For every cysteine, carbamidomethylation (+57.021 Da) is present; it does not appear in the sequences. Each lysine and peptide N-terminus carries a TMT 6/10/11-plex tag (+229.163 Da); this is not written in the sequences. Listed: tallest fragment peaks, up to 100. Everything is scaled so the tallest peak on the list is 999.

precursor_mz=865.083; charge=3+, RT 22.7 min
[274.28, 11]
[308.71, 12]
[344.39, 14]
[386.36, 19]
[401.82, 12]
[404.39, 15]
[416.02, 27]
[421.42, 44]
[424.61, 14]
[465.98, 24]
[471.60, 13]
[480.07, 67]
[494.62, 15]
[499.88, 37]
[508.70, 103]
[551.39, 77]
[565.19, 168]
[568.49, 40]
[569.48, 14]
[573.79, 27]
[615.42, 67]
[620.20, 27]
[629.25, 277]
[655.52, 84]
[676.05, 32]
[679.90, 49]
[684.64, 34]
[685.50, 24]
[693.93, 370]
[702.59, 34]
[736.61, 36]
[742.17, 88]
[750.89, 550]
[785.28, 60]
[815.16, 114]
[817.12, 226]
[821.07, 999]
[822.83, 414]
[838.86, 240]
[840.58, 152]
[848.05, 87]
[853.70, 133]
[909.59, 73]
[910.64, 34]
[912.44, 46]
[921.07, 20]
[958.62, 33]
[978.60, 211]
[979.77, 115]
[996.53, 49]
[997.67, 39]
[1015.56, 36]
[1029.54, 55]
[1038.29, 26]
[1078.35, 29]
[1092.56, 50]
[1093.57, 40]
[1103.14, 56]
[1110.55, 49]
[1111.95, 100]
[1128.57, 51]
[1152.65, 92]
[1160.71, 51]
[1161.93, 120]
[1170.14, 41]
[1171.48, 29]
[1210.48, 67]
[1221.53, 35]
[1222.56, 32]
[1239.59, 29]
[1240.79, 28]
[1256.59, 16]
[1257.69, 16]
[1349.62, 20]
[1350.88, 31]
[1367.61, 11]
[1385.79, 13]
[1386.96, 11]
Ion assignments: b11(2+) 750.89, b9(2+) 629.25, b8(2+) 565.19, y7 840.58, b7(2+) 508.70, b18-H3PO4(2+) 1111.95, y5 655.52, y4-NH3 551.39, y8-H3PO4 909.59, b6(2+) 480.07, b3 615.42, b8 1128.57, b18(2+) 1160.71, y9-H3PO4 996.53, y3 421.42, y4 568.49, b7 1015.56, b4 702.59, y8-H3PO4 M+1 910.64, b6 958.62, b5(2+) 416.02, b17-H3PO4(2+) 1038.29, b1 386.36, y4 M+1 569.48, b10 1385.79, b10 M+1 1386.96
Peptide: RTQSQQGLQENSS(ph)GQSFFVR (confidence 0.60); alternatively RTQSQQGLQENS(ph)SGQSFFVR (confidence 0.35)
Neutral mass: 2592.227 Da

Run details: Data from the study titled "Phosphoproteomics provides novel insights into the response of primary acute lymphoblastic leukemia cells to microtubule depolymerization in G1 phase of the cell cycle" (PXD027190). The specimen is from Homo sapiens. The study asks which protein expression and phosphorylation changes follow microtubule depolymerization by vincristine in G1-phase primary acute lymphoblastic leukemia cells. Elutriated G1 cells were treated with vehicle or vincristine for 12 h, with or without palbociclib pretreatment to block death induction, in biological triplicate and measured by TMT-multiplexed phosphoproteomics and total proteomics. Recorded for this sample: strain: ALL-5 primary acute lymphoblastic leukemia cells; material: cells (G1 phase, elutriated); health: acute lymphoblastic leukemia; medium: Iscove's Modified Dulbecco's Medium with supplements; extract: phosphopeptide enriched (TiO2 and Fe-NTA). The digestion used trypsin. The measurements were made on Orbitrap Fusion Lumos. Expect fragment mass errors of up to 0.5 m/z.